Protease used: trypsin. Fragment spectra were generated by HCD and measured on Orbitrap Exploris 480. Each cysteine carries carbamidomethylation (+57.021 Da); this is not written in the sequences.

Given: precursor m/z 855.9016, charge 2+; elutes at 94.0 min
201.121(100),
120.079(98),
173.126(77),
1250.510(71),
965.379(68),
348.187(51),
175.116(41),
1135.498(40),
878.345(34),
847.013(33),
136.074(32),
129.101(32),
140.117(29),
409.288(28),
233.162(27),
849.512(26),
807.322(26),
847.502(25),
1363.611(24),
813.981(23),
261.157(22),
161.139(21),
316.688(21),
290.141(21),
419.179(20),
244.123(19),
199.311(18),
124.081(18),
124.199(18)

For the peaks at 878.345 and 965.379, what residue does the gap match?
That is a gap of 87.034, so it matches serine (S) (residue mass 87.032).

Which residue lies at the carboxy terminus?
R, that is, arginine.

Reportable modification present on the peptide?
No modifications to list.

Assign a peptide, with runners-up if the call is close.
1) TVFIDGLSASWDEDR	99%

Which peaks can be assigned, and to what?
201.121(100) b_2,
120.079(98) immonium F,
173.126(77) a_2,
1250.510(71) y_11,
965.379(68) y_8,
348.187(51) b_3,
175.116(41) y_1,
1135.498(40) y_10,
878.345(34) y_7,
847.013(33) ?,
136.074(32) ?,
129.101(32) ?,
140.117(29) ?,
409.288(28) ?,
233.162(27) internal FI-CO,
849.512(26) ?,
807.322(26) y_6,
847.502(25) ?,
1363.611(24) y_12,
813.981(23) ?,
261.157(22) internal FI,
161.139(21) ?,
316.688(21) ?,
290.141(21) y_2,
419.179(20) y_3,
244.123(19) ?,
199.311(18) ?,
124.081(18) ?,
124.199(18) ?

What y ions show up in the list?
y1, y2, y3, y6, y7, y8, y10, y11 and y12.

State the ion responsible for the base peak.
The annotation at m/z 201.121 is b_2, which stands for the first 2 residues (TV), charge 1+.

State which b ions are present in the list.
b2 and b3.

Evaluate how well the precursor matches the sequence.
Since the calculated m/z is 855.9021, the error works out to -0.6 ppm.